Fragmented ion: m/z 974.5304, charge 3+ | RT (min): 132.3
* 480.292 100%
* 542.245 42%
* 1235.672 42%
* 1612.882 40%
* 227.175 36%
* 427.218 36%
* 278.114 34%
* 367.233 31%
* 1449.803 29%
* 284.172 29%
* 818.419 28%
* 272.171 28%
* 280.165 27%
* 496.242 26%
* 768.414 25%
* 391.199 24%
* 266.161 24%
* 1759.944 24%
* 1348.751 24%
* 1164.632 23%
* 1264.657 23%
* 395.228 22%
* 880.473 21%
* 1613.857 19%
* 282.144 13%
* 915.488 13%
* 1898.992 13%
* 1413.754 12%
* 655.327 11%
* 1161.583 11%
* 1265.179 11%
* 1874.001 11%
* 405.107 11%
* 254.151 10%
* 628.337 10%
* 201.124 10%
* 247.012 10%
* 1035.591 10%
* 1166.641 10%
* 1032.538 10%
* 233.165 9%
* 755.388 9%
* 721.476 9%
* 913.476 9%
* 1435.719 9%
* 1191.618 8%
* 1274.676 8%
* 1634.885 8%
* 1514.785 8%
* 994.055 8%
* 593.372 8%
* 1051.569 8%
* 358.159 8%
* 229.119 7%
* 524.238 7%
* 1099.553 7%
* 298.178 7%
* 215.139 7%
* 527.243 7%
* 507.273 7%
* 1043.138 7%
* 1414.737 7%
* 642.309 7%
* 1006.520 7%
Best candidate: (-17.03)-QGLLPSLEDLLFYTIAEGQEKIPVHK (confidence 0.99)
Calculated monoisotopic mass: 2920.5586 Da; Share of listed intensity explained: 53%; Cleavages seen: 13 of 25; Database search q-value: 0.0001; Protein: Glutaminase kidney isoform, mitochondrial (GLS, O94925); Protein positions: 133-158; Species: Homo sapiens; Order not fixed by the main ion series: Q1-L3, P5-L11, G18-E20, P23-V24, H25-K26
Interpreted peaks:
ion	m/z
y(2)	284.172
y(4)	480.292
y(5)	593.372
y(6)	721.476
y(9)	1035.591
y(10)	1164.632
y(11)	1235.672
y(12)	1348.751
y(13)	1449.803
y(14)	1612.882
y(15)	1759.944
y(15)++	880.473
b(3)	282.144
b(4)	395.228
y(2)-H2O	266.161
a(3)	254.151
a(4)	367.233
internal LPS-H2O	280.165
internal LPS	298.178
internal LED	358.159
internal PSLE	427.218
internal PSLED	542.245
internal PSLEDL	655.327

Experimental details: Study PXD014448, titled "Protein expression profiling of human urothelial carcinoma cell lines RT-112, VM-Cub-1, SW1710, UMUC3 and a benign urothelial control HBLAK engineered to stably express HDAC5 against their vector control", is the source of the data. Sample from Homo sapiens. Cells lysed in urea/thiourea/CHAPS buffer, proteins stacked in acrylamide gel, in-gel trypsin digestion; label-free LC-MS on Ultimate 3000 RSLC with 2 h gradient and Q Exactive Plus, data-dependent top10; MaxQuant LFQ. Conditions of this sample: strain: UM-UC-3; material: cultured cells; genotype: empty vector control; health: urothelial carcinoma; medium: DMEM GlutaMAX with 10% fetal calf serum. The protease here was trypsin. Fragment ions were generated by HCD.